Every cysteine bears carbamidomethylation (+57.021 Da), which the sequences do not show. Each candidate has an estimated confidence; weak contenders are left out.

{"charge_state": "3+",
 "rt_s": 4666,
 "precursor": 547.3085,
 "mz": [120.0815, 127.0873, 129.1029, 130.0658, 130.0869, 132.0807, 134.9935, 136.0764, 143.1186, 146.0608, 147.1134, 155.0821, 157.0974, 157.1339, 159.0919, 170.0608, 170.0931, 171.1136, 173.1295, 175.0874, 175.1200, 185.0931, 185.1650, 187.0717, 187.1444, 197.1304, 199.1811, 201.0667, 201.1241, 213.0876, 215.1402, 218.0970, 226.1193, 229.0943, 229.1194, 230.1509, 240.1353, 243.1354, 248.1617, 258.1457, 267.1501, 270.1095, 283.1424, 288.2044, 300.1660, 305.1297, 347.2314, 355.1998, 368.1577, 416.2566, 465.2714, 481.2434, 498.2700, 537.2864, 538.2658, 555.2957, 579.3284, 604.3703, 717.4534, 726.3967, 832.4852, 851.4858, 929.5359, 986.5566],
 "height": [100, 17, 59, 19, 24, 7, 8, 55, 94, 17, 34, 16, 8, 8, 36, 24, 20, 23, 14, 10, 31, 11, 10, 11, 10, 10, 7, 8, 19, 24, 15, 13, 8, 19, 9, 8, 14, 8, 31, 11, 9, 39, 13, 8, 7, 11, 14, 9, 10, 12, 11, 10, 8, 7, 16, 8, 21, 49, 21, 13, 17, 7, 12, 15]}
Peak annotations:
y1-H2O 129.1029
y1-NH3 130.0869
a2 143.1186
y1 147.1134
b2 171.1136
GGN internal 229.0943
y2-H2O 230.1509
LGS-H2O internal 240.1353
y2 248.1617
LGS internal 258.1457
b4-H2O 267.1501
GPD internal 270.1095
y3 347.2314
y9^2+ 465.2714
b6-NH3 481.2434
b6 498.2700
b7-H2O 537.2864
b7-NH3 538.2658
b7 555.2957
y6 604.3703
y7 717.4534
y16-H2O^2+ 726.3967
y8 832.4852
y9 929.5359
y10 986.5566
Best candidate: GLGGNVGVGPDLGSIVTK
Conf.: confident
Lower-ranked matches: none in contention
PTMs: none
Molecular formula: C71H122N20O24
Calculated monoisotopic mass: 1638.8941 Da
Bond coverage: 11 of 17
Observed mass: 1638.904 Da
Stretches of unproven order: G1-L2, G3-V6, G13-I15

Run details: The study's record names Candidatus Kuenenia stuttgartensis and Candidatus Brocadia sapporoensis. The digest was prepared with trypsin. The instrument was Q Exactive, and the fragmentation method was HCD.